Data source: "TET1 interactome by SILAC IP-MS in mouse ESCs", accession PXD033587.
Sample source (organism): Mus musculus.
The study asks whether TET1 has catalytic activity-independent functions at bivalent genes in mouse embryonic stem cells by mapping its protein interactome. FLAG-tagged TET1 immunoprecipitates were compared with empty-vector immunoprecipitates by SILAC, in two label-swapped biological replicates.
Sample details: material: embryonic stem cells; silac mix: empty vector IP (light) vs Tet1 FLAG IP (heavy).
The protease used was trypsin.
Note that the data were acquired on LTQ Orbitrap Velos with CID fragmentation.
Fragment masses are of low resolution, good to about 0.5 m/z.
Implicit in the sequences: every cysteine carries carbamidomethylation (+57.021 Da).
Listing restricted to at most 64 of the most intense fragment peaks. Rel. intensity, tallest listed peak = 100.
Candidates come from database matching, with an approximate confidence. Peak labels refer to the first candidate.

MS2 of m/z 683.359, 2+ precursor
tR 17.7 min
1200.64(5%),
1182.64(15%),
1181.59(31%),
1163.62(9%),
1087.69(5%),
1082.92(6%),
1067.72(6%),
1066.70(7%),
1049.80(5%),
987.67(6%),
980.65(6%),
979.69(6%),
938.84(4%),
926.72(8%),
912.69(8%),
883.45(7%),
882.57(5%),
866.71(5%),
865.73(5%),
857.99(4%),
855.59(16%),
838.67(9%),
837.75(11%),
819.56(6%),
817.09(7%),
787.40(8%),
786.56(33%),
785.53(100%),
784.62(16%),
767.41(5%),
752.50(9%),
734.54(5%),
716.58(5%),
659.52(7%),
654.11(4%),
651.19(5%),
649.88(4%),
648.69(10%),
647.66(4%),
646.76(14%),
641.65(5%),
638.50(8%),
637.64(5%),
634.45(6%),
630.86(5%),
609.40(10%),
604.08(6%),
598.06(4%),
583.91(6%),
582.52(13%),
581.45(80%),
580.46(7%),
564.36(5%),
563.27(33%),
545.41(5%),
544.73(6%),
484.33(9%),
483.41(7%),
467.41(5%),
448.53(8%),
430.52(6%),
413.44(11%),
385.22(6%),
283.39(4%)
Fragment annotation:
448.53 b(4)-H2O
483.41 y(4)-H2O
484.33 y(4)-NH3
581.45 b(5)
582.52 b(5)+i
638.50 b(6)
734.54 b(7)-H2O
752.50 b(7)
767.41 y(7)-H2O
785.53 y(7)
786.56 y(7)+i
865.73 b(8)
882.57 y(8)-H2O
883.45 y(8)-NH3
979.69 b(9)
987.67 y(9)
1066.70 b(10)
1163.62 b(11)-H2O
1181.59 b(11)
Interpretation: R(+10)LVSDGNINSDR(+10)
How sure: very high, 99%
Modified residues: a heavy SILAC label on R1 and a heavy SILAC label on R12
Matched intensity: 51%
Bonds covered: 8 of 11
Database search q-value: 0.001
From protein: Spectrin beta chain, non-erythrocytic 1 (Sptbn1, Q62261)
Organism: Mus musculus
Measured neutral mass: 1364.703 Da